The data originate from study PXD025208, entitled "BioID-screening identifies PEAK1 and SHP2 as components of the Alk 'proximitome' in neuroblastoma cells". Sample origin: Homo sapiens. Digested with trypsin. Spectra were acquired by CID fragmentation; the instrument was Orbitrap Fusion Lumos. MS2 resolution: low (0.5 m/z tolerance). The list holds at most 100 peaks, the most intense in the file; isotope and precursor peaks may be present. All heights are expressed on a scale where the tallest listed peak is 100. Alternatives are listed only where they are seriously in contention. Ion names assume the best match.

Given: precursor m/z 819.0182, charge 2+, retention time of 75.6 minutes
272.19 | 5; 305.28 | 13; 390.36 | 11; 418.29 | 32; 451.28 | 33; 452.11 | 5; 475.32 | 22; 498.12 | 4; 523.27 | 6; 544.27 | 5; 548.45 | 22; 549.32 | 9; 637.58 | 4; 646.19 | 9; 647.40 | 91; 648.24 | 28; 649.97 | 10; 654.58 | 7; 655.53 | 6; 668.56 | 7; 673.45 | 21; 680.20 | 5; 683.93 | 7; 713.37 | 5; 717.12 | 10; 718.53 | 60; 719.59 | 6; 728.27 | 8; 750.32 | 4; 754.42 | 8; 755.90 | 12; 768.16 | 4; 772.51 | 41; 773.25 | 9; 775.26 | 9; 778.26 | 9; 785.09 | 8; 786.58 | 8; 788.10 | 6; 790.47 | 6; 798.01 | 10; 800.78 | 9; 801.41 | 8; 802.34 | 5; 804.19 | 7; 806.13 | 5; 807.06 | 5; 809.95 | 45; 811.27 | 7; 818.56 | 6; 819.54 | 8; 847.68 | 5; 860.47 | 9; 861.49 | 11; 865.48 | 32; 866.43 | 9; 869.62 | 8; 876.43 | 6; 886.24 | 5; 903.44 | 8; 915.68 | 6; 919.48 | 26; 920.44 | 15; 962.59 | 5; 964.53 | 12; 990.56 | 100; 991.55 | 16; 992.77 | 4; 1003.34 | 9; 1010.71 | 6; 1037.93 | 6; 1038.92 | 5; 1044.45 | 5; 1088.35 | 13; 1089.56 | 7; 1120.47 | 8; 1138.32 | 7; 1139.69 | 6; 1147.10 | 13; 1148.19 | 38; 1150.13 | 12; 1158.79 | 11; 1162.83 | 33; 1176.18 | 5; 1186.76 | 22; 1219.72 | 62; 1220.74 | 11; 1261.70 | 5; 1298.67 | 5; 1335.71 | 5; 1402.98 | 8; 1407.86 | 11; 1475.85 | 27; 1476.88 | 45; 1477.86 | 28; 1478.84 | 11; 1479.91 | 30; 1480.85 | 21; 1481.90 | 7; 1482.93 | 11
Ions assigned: 390.36 -> a1, 418.29 -> b1, 451.28 -> y1, 452.11 -> y1 isotope, 475.32 -> b2, 647.40 -> y3, 648.24 -> y3 isotope, 673.45 -> b4, 718.53 -> y4, 719.59 -> y4 isotope, 754.42 -> b5-H2O, 772.51 -> b5, 809.95 -> precursor-H2O 2+, 865.48 -> y5, 866.43 -> y5 isotope, 919.48 -> b6, 920.44 -> b6 isotope, 962.59 -> a7, 964.53 -> y6, 990.56 -> b7, 991.55 -> b7 isotope, 1162.83 -> y8, 1186.76 -> b9, 1219.72 -> y9, 1220.74 -> y9 isotope
Proposed sequence: [+304.2071]-LGPTVFAPVK[+304.2071] [99%]
Modified residues: a TMTpro tag on the N-terminus and a TMTpro tag on K10
Elemental formula: C66[13C]14H131N13[15N]4O18
Calculated monoisotopic mass: 1636.0209 Da
Mass error: +0.6 ppm
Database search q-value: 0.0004
Measured neutral mass: 1636.022 Da
Order not shown by the fragments: P3-T4, P8-V9